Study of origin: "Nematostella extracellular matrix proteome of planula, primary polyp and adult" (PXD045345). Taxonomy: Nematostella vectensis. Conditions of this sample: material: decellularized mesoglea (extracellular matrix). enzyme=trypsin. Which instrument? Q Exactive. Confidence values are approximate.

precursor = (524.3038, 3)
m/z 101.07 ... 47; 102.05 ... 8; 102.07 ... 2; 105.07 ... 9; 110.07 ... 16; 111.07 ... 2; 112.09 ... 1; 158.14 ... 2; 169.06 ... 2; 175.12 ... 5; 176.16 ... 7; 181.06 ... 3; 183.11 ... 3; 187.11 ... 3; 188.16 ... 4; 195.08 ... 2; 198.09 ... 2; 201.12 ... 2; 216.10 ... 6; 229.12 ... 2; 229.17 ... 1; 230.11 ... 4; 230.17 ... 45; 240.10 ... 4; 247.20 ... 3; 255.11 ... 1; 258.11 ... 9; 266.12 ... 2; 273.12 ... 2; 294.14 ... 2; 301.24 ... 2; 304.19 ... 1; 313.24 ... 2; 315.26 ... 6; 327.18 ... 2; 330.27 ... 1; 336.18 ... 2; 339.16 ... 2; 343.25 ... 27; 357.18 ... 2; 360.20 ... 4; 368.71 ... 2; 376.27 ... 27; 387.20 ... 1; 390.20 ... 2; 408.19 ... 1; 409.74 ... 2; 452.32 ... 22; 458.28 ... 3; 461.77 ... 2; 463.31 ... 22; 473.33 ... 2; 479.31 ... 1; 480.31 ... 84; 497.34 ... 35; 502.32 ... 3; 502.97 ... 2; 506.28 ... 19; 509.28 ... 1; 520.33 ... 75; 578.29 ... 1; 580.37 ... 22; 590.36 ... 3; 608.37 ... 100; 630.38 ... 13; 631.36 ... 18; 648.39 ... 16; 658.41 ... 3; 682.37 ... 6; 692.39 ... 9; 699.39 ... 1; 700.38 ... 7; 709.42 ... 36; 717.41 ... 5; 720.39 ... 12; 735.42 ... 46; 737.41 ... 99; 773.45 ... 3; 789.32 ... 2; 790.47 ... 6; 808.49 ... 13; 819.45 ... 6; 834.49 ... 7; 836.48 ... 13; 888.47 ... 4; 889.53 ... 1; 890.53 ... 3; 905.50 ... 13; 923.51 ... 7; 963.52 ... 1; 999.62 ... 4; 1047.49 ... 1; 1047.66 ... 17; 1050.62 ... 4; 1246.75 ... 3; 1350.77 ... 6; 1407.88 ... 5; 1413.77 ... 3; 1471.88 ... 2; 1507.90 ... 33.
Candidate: (+229.16)-LHQEVSQGSK(+229.16)
Estimated confidence: high
Modifications: a TMT 6/10/11-plex tag on the N-terminus and a TMT 6/10/11-plex tag on K10 | Molecular formula: C62[13C]8H117N17[15N]2O21 | Calculated monoisotopic mass: 1569.8881 Da | Share of listed intensity explained: 77% | Bonds covered: 9 of 9 | Source protein: Protein arginine N-methyltransferase (NEMVEDRAFT_v1g166119, A7S3Y9) | Protein positions: 418-427 | Taxon: Nematostella vectensis | Measured neutral mass: 1569.890 Da | Residues the ladder does not order: none
Explained peaks: {"101.07": "imm(Q)", "102.05": "imm(E)", "102.07": "imm(Q) isotope", "110.07": "imm(H)", "187.11": "int(VS)", "198.09": "int(SQ-H2O)", "201.12": "int(EV-CO)", "216.10": "int(SQ)", "229.12": "int(EV)", "230.11": "int(QE-CO)", "230.17": "whole tag", "240.10": "int(QE-H2O)", "255.11": "int(SQG-H2O)", "258.11": "int(QE)", "266.12": "int(HQ)", "273.12": "int(SQG)", "315.26": "a1", "339.16": "int(QEV-H2O)", "343.25": "b1", "357.18": "int(QEV)", "360.20": "b4-H2O++", "376.27": "y1", "409.74": "b5-H2O++", "452.32": "a2", "463.31": "y2", "480.31": "b2", "502.32": "y3-H2O", "520.33": "y3", "580.37": "a3", "590.36": "b3-H2O", "608.37": "b3", "630.38": "y4-H2O", "631.36": "y4-NH3", "648.39": "y4", "709.42": "a4", "717.41": "y5-H2O", "720.39": "b4-NH3", "735.42": "y5", "737.41": "b4", "808.49": "a5", "819.45": "b5-NH3", "834.49": "y6", "836.48": "b5", "905.50": "b6-H2O", "923.51": "b6", "963.52": "y7"}